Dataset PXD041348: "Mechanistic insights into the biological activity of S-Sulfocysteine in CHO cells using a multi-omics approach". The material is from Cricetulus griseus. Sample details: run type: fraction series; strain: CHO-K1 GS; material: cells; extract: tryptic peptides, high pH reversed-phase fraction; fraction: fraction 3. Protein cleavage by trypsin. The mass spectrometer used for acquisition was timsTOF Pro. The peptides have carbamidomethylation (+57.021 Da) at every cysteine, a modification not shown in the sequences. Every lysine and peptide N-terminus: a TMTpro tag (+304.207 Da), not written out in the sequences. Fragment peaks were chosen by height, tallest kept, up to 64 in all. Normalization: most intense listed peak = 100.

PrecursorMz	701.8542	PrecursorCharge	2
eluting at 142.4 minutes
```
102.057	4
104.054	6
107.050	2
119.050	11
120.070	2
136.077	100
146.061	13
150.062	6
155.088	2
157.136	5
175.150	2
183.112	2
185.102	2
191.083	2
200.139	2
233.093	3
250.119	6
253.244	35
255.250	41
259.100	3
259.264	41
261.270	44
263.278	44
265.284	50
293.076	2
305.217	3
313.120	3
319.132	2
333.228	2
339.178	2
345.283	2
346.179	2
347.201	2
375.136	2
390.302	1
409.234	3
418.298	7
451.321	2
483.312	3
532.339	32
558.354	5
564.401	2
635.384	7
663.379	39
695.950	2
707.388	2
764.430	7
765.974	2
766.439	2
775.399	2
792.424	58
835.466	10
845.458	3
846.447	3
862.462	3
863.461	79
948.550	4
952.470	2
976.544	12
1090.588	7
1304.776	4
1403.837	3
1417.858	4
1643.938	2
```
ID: LNMEAINYM
Estimated probability: 0.99
Modified residues: only the fixed ones
Monoisotopic mass: 1401.6957 Da
Backbone bonds with an ion: 7 of 8
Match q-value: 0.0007
Protein: Galectin-1 (LGALS1, P48538)
Protein positions: 113-121
Protein's organism: Cricetulus griseus
Residues the ladder does not order: Y8-M9
Fragment assignments:
```
102.057	4 (unknown)
104.054	6 (imm M)
107.050	2 (unknown)
119.050	11 (unknown)
120.070	2 (unknown)
136.077	100 (imm Y)
146.061	13 (unknown)
150.062	6 (unknown)
155.088	2 (unknown)
157.136	5 (unknown)
175.150	2 (unknown)
183.112	2 (unknown)
185.102	2 (unknown)
191.083	2 (unknown)
200.139	2 (unknown)
233.093	3 (unknown)
250.119	6 (unknown)
253.244	35 (unknown)
255.250	41 (unknown)
259.100	3 (unknown)
259.264	41 (unknown)
261.270	44 (unknown)
263.278	44 (unknown)
265.284	50 (unknown)
293.076	2 (unknown)
305.217	3 (unknown)
313.120	3 (y(2))
319.132	2 (unknown)
333.228	2 (unknown)
339.178	2 (unknown)
345.283	2 (unknown)
346.179	2 (unknown)
347.201	2 (unknown)
375.136	2 (int(NME))
390.302	1 (a(1))
409.234	3 (unknown)
418.298	7 (b(1))
451.321	2 (unknown)
483.312	3 (unknown)
532.339	32 (b(2))
558.354	5 (unknown)
564.401	2 (unknown)
635.384	7 (a(3))
663.379	39 (b(3))
695.950	2 (unknown)
707.388	2 (unknown)
764.430	7 (a(4))
765.974	2 (unknown)
766.439	2 (unknown)
775.399	2 (b(4)-NH3)
792.424	58 (b(4))
835.466	10 (a(5))
845.458	3 (b(5)-H2O)
846.447	3 (unknown)
862.462	3 (unknown)
863.461	79 (b(5))
948.550	4 (a(6))
952.470	2 (unknown)
976.544	12 (b(6))
1090.588	7 (b(7))
1304.776	4 (unknown)
1403.837	3 (unknown)
1417.858	4 (unknown)
1643.938	2 (unknown)
```